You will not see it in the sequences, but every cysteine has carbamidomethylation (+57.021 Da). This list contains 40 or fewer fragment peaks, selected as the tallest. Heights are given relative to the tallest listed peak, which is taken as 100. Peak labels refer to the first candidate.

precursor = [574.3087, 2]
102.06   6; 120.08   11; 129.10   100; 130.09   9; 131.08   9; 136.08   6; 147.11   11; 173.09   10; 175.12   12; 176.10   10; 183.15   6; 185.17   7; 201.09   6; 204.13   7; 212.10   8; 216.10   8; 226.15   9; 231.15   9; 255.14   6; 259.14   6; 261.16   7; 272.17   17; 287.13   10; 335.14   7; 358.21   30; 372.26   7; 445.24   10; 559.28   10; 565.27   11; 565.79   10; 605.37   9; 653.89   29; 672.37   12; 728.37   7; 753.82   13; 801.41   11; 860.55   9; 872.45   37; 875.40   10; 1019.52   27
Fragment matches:
102.06,E immonium
120.08,F immonium
129.10,y1-H2O
130.09,y1-NH3
147.11,y1
259.14,b2-NH3
261.16,y2
358.21,y3
445.24,y4
559.28,y5
672.37,y6
801.41,y7
872.45,y8
1019.52,y9
Match: KFAELNSPNK (confidence 99%)
Modifications: none; Formula: C51H82N14O16; Share of listed intensity explained: 53%; Order not shown by the fragments: none

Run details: Sample source (organism): Equus caballus. Experimental condition: material: embryo (conceptus). Enzymatic digestion was performed using trypsin. Instrument and fragmentation method: Q Exactive HF, HCD.